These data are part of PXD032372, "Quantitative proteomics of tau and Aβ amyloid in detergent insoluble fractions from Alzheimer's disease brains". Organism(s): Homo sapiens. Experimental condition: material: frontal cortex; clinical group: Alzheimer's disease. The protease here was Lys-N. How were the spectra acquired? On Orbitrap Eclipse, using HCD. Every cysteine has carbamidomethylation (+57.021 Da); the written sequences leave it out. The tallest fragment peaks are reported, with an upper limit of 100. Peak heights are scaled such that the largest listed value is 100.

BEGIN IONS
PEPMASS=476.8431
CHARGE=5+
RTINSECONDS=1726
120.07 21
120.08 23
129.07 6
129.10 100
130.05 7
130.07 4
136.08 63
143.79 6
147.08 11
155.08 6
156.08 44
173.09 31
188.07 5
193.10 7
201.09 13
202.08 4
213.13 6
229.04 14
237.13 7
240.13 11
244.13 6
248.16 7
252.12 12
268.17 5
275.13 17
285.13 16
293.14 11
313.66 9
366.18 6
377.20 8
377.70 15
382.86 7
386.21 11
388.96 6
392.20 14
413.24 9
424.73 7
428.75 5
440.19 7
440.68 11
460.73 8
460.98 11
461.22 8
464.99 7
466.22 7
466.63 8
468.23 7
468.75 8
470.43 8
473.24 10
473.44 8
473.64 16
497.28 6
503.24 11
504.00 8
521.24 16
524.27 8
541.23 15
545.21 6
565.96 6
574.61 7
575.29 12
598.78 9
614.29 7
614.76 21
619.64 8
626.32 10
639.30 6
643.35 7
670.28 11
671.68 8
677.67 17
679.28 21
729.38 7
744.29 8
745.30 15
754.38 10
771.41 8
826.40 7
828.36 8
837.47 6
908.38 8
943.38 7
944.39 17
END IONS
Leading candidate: KRTQEQISNVKYHEDFEKT
Posterior probability: 90%
Mods: none
Precursor error: -1.2 ppm
Intensity explained: 27%
Cleavages seen: 8 of 18
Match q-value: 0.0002
Order not shown by the fragments: K1-E5, I7-V10, K11-E14
Labelled peaks: 136.08 = immonium Y; 120.08 = immonium F; 120.07 = y1+; 473.64 = precursor-NH3^5 isotope; 377.70 = b6-NH3++; 386.21 = b6++; 754.38 = b18+++; 626.32 = b5-NH3+; 473.24 = precursor-H2O^5; 598.78 = y9++; 313.66 = b5-NH3++; 473.44 = precursor-NH3^5; 619.64 = b15+++; 771.41 = b6+; 377.20 = y3+; 524.27 = y4+; 643.35 = b5+; 248.16 = y2+; 497.28 = b4-NH3+; 639.30 = y5+; 268.17 = b2-NH3+